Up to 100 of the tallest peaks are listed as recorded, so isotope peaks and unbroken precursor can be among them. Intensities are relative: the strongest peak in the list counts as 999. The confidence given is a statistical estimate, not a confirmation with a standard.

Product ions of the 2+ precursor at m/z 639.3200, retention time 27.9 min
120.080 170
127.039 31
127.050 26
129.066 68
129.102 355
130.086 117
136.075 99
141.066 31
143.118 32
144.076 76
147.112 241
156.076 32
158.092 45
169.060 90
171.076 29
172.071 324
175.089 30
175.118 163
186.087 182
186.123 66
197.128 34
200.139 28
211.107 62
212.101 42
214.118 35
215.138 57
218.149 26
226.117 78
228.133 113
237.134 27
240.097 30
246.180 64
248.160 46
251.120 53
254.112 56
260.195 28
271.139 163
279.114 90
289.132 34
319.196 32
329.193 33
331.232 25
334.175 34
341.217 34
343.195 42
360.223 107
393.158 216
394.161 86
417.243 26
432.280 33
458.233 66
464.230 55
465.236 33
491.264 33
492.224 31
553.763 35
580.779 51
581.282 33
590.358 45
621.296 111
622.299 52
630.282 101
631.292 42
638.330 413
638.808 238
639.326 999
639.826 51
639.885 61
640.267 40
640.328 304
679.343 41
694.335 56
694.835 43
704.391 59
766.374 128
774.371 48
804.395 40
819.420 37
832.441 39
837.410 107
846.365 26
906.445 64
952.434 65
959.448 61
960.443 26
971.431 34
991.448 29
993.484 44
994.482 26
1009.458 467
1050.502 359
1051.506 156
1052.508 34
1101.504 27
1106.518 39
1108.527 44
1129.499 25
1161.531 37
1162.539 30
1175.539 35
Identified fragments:
175.118: y1 +R
417.243: y3 +LE
704.391: y6 +STV
819.420: y7 +D
906.445: y8 +S
993.484: y9 +S
1050.502: y10 +G
228.133: b2 +VQ
158.092: y1-NH3
1161.531: y11-NH3
580.779: y11-H2O++
211.107: b2-NH3
200.139: a2
581.282: y11-H2O++ isotope
994.482: y9 isotope
1051.506: y10 isotope
1052.508: y10 2nd isotope
1162.539: y11-NH3 isotope
Top candidate: VQGSSDSTVLER [0.99]
PTMs: none | Chemical formula: C51H88N16O22 | Monoisotopic mass: 1276.6259 Da | Mass error: -0.4 ppm | Intensity explained: 15% | From protein: Myosin XVIIIb (Myo18b, E9PV66) | Protein's organism: Mus musculus

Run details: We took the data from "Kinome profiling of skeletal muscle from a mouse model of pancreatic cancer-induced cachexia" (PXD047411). This one is from Mus musculus. Conditions of this sample: strain: C57BL/6J; material: quadriceps muscle; extract: multiplexed kinase inhibitor bead enrichment. The sample was digested using trypsin. Spectra were acquired by HCD fragmentation; the instrument was Q Exactive HF.